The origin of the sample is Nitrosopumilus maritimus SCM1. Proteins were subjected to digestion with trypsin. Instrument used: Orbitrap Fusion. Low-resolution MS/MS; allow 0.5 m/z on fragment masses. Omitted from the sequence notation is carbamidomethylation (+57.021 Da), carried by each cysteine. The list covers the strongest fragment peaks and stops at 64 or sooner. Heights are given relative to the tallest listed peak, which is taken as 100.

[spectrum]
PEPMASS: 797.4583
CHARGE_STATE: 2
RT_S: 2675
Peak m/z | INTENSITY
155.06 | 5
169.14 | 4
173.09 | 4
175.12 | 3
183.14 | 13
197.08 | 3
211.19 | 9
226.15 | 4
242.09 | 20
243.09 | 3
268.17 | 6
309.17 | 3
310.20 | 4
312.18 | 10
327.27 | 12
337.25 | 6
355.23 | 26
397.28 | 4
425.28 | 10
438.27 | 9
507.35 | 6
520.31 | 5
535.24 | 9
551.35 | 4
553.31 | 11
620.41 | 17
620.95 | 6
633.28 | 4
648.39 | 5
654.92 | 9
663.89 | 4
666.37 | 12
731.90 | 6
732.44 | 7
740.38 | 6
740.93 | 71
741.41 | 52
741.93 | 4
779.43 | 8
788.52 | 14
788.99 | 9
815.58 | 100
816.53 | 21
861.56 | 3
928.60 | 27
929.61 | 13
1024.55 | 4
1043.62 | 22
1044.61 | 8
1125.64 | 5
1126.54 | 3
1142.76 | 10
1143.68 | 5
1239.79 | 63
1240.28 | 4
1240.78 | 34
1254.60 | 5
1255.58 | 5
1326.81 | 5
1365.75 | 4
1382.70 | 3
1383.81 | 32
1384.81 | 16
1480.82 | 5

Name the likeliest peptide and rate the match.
{"IPGSPVDIPVVTLMR": "very high"}

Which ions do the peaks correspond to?
y1 = 175.12; a2 = 183.14; b2 = 211.19; b3 = 268.17; a4 = 327.27; b4-H2O = 337.25; b4 = 355.23; y4 = 520.31; b6 = 551.35; y11++ = 620.41; b7-H2O = 648.39; y12-H2O++ = 654.92; y12++ = 663.89; b7 = 666.37; y14++ = 740.93; b8 = 779.43; precursor-H2O++ = 788.52; y7 = 815.58; y7 13C = 816.53; y8 = 928.60; y8 13C = 929.61; y9 = 1043.62; y9 13C = 1044.61; y10-NH3 = 1125.64; y10-NH3 13C = 1126.54; y10 = 1142.76; y10 13C = 1143.68; y11 = 1239.79; y12 = 1326.81; y13-H2O = 1365.75; y13 = 1383.81; y13 13C = 1384.81; y14 = 1480.82

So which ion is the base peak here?
That's y7 at m/z 815.58, in other words the last 7 residues (PVVTLMR), charge 1+.

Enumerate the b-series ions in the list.
b2, b3, b4, b6, b7 and b8.